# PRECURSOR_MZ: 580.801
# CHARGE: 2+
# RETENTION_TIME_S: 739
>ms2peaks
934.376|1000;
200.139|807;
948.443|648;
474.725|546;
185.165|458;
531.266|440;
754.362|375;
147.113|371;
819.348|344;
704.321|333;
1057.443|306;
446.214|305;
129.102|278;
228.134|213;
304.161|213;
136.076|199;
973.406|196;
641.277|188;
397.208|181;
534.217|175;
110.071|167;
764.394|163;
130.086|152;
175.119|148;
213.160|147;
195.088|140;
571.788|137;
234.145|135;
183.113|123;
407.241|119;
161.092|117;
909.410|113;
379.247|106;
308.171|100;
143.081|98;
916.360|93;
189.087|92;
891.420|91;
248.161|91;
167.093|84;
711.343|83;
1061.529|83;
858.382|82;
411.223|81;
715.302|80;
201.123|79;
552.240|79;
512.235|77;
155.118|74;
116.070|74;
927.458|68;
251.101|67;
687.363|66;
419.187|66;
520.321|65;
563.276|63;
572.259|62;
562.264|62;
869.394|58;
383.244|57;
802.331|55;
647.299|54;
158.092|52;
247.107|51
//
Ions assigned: 147.113: y1 +K, 234.145: y2 +S, 397.208: y3 +Y, 512.235: y4 +D, 641.277: y5 +E, 754.362: y6 +I, 891.420: y7 +H, 446.214: y7++, 948.443: y8 +G, 474.725: y8++, 1061.529: y9 +L, 531.266: y9++, 213.160: b2 +VL, 407.241: b4 +GH, 520.321: b5 +I, 764.394: b7 +ED, 927.458: b8 +Y, 129.102: y1-H2O, 130.086: y1-NH3, 185.165: a2, 379.247: a4, 167.093: internal GH-CO, 195.088: internal GH, 251.101: internal YS, 308.171: internal LGH, 110.071: Imm-H, 136.076: Imm-Y
First choice: VLGHIEDYSK
Match probability: 0.99
Calculated mass: 1159.5873 Da
Bond coverage: 9 of 9
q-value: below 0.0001
Measured neutral mass: 1159.587 Da
Residues the ladder does not order: none
Apparently also in the isolation window: NLDDGLDDER/2 at m/z 581.25, with 175.119: y1, 228.134: b2, 304.161: y2, 419.187: y3, 534.217: y4, 647.299: y5, 704.321: y6, 819.348: y7, 934.376: y8

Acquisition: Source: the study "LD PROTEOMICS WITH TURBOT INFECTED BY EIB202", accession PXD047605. Organism: Scophthalmus maximus. Turbot were injected intraperitoneally with PBS, live Edwardsiella piscicida EIB202, or inactivated EIB202 to test how immune stimulation changes the liver lipid droplet proteome. Liver lipid droplets were isolated 48 hours after injection and analysed by label-free quantitative proteomics. Conditions of this sample: material: liver lipid droplets; time: 48 hours post-injection; treatment: PBS injection (control). The proteins had been digested by trypsin. Precursors were fragmented using HCD; instrument: Q Exactive HF.